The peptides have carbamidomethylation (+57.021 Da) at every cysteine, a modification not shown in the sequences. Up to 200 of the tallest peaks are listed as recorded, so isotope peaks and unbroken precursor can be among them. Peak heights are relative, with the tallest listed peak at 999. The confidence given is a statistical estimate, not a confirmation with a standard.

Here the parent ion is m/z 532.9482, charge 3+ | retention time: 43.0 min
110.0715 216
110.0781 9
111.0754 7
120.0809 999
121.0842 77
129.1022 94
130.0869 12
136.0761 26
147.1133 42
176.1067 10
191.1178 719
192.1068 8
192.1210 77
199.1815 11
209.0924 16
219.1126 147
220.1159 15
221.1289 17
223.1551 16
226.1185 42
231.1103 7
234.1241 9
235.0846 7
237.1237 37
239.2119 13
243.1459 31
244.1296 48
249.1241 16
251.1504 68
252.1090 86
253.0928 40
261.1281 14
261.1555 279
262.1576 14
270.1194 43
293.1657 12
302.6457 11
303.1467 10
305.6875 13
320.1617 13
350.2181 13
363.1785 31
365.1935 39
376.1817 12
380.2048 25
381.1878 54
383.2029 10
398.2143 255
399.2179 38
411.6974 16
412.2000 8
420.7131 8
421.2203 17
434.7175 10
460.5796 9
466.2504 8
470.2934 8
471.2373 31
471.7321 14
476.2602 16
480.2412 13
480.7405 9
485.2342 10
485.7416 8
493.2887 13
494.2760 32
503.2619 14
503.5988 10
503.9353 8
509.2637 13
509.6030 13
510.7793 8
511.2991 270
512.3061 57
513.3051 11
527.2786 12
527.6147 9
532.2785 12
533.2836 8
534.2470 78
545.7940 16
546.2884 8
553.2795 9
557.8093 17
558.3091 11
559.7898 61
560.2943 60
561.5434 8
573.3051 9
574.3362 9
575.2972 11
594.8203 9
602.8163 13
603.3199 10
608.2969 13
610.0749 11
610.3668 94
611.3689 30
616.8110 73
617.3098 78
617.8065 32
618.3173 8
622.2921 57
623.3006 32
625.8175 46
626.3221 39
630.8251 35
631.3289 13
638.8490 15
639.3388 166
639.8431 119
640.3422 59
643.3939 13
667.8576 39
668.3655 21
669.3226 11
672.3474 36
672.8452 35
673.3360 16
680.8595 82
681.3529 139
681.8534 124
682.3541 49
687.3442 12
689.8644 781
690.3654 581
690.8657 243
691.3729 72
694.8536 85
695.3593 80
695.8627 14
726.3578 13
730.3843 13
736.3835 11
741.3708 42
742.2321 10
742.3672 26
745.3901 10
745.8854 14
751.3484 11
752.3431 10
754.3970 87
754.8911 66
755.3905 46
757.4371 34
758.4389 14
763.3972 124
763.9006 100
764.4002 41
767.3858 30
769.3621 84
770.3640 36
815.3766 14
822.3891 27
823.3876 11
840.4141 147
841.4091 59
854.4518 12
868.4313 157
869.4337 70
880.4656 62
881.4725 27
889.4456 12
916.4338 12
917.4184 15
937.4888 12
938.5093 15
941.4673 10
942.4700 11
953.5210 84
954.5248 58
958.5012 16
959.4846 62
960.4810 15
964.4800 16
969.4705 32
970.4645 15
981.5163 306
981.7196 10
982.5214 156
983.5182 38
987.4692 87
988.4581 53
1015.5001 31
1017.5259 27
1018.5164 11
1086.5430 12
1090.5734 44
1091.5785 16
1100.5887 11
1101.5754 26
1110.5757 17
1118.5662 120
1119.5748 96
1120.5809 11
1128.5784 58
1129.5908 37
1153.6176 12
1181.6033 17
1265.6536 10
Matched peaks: [(147.1133, "y1 +K"), (261.1555, "y2 +N"), (398.2143, "y3 +H"), (511.2991, "y4 +L"), (610.3668, "y5 +V"), (305.6875, "y5^2"), (757.4371, "y6 +F"), (958.5012, "y8 +SN"), (557.8093, "y9^2 +R"), (639.3388, "y10^2 +Y"), (689.8644, "y11^2 +T"), (763.3972, "y12^2 +F"), (219.1126, "b2 +AF"), (320.1617, "b3 +T"), (726.3578, "b6 +YRS"), (987.4692, "b8 +NF"), (1086.5430, "b9 +V"), (129.1022, "y1-H2O"), (130.0869, "y1-NH3"), (243.1459, "y2-H2O"), (244.1296, "y2-NH3"), (380.2048, "y3-H2O"), (381.1878, "y3-NH3"), (493.2887, "y4-H2O"), (494.2760, "y4-NH3"), (854.4518, "y7-NH3"), (630.8251, "y10-NH3^2"), (680.8595, "y11-H2O^2"), (681.3529, "y11-NH3^2"), (754.3970, "y12-H2O^2"), (622.2921, "b5-NH3"), (822.3891, "b7-H2O"), (411.6974, "b7-H2O^2"), (485.2342, "b8-H2O^2"), (1181.6033, "b10-H2O"), (191.1178, "a2"), (221.1289, "int(FT-CO)"), (223.1551, "int(LH-CO)"), (249.1241, "int(FT)"), (251.1504, "int(LH)"), (252.1090, "int(HN)"), (350.2181, "int(VLH)"), (365.1935, "int(LHN)"), (421.2203, "int(TYR)"), (110.0715, "Imm-H"), (120.0809, "Imm-F"), (136.0761, "Imm-Y"), (111.0754, "Imm-H+i"), (121.0842, "Imm-F+i"), (192.1210, "a2+i"), (220.1159, "b2+i"), (262.1576, "y2+i"), (399.2179, "y3+i"), (412.2000, "b7-H2O^2+i"), (512.3061, "y4+i"), (513.3051, "y4+2i"), (558.3091, "y9^2+i"), (611.3689, "y5+i"), (623.3006, "b5-NH3+i"), (631.3289, "y10-NH3^2+i"), (639.8431, "y10^2+i"), (640.3422, "y10^2+2i"), (681.8534, "y11-NH3^2+i"), (682.3541, "y11-NH3^2+2i"), (690.3654, "y11^2+i"), (690.8657, "y11^2+2i"), (691.3729, "y11^2+3i"), (758.4389, "y6+i"), (763.9006, "y12^2+i"), (764.4002, "y12^2+2i"), (823.3876, "b7-H2O+i")]
Possible identities: {"AFTYRSNFVLHNK": "99%"}
Calculated monoisotopic mass: 1595.8209 Da; Error: +1.2 ppm; Intensity explained: 64%; Bond coverage: 12 of 12; Measured neutral mass: 1595.823 Da

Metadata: Source organism: Homo sapiens. Enzyme: trypsin. Fragmentation: HCD.